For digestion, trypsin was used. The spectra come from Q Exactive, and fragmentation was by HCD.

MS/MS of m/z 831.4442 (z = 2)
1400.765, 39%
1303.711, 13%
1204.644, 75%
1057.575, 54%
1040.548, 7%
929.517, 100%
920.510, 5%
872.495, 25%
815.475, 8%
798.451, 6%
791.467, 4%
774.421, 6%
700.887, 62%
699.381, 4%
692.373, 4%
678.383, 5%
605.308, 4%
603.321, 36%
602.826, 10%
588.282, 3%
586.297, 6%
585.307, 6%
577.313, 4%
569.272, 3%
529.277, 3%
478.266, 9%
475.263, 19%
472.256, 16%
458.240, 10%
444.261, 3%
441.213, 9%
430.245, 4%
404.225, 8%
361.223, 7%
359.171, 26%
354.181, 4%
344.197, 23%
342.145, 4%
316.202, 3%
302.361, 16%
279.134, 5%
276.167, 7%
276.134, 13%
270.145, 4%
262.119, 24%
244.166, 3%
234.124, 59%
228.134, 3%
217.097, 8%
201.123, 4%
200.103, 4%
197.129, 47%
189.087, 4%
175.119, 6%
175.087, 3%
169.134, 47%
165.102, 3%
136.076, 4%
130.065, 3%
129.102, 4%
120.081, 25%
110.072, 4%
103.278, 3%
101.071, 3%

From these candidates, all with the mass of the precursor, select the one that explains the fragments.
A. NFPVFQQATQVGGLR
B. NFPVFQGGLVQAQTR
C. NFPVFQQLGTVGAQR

B, namely NFPVFQGGLVQAQTR. Matched b and y ions by option: 13 for A, 19 for B and 13 for C.

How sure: almost certain
What each peak is:
- Q immonium, 101.071
- F immonium, 120.081
- int. PV-CO, 169.134
- y(1), 175.119
- int. PV, 197.129
- int. QA, 200.103
- int. VQ, 228.134
- a(2), 234.124
- b(2), 262.119
- int. FQ, 276.134
- y(2), 276.167
- b(3)-NH3, 342.145
- int. FPV, 344.197
- b(3), 359.171
- y(3), 404.225
- a(4), 430.245
- b(4)-NH3, 441.213
- b(4), 458.240
- int. PVFQ, 472.256
- y(4), 475.263
- int. PVFQG, 529.277
- a(5), 577.313
- y(5)-H2O, 585.307
- y(5)-NH3, 586.297
- b(5)-NH3, 588.282
- y(11) 2+, 602.826
- y(5), 603.321
- b(5), 605.308
- y(13)-NH3 2+, 692.373
- y(13) 2+, 700.887
- y(14) 2+, 774.421
- y(7)-NH3, 798.451
- y(7), 815.475
- y(8), 872.495
- y(9), 929.517
- y(10)-NH3, 1040.548
- y(10), 1057.575
- y(11), 1204.644
- y(12), 1303.711
- y(13), 1400.765